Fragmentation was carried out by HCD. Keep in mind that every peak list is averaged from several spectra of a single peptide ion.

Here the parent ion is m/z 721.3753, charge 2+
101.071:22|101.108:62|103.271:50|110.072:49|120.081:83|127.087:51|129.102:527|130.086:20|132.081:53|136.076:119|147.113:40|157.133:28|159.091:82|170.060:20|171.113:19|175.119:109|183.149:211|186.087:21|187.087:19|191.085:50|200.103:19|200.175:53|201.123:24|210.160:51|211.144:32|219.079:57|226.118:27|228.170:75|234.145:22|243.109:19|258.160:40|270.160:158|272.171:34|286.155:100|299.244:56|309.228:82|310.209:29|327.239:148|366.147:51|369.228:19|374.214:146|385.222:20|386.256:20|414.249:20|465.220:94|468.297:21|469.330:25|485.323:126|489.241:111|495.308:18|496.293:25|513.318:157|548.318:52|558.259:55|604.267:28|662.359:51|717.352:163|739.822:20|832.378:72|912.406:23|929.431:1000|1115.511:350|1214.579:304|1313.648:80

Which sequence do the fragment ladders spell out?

At charge 2+, a precursor m/z of 721.3753 gives a neutral mass of 1440.736 Da.

From a start of water plus a proton (19.018), the y ions read from the C-terminal end:
y1 175.119: +156.101 = R
y3 374.214: +199.095 = a gap that fits A + Q (order open)
y4 489.241: +115.027 = D
y5 604.267: +115.026 = D
y6 717.352: +113.085 = L/I
y7 832.378: +115.026 = D
y8 929.431: +97.053 = P
y9 1115.511: +186.080 = W
y10 1214.579: +99.068 = V
y11 1313.648: +99.069 = V
Subtract the last y ion from the whole peptide (MH+): 128.10 = K

b series, reading in from the N-terminus, initial value a proton (1.007):
b2 228.170: +227.163 = a gap that fits K + V (order open)
b3 327.239: +99.069 = V
b4 513.318: +186.079 = W

These steps get as far as KVVWPDLDD<199.095>R, leaving the gaps open. Mass does not tell L from I, so L stands for either.

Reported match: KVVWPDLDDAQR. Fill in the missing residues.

199.095 Da is AQ, whose residues add up to 199.096.
The whole peptide comes to 1440.736 Da, against 1440.736 measured.

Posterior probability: 99%
Marked peaks:
y1+: 175.119
y3+: 374.214
y4+: 489.241
y5+: 604.267
y6+: 717.352
y7+: 832.378
y8+: 929.431
y8++: 465.220
y9+: 1115.511
y9++: 558.259
y10+: 1214.579
y11+: 1313.648
b2+: 228.170
b3+: 327.239
b4+: 513.318
y8-NH3+: 912.406
b2-H2O+: 210.160
b2-NH3+: 211.144
b3-H2O+: 309.228
b3-NH3+: 310.209
b4-H2O+: 495.308
b4-NH3+: 496.293
a1+: 101.108
a2+: 200.175
a3+: 299.244
a4+: 485.323
internal AQ: 200.103
internal VW-CO: 258.160
internal VW: 286.155
internal VVW: 385.222
Imm-Q: 101.071
Imm-W: 159.091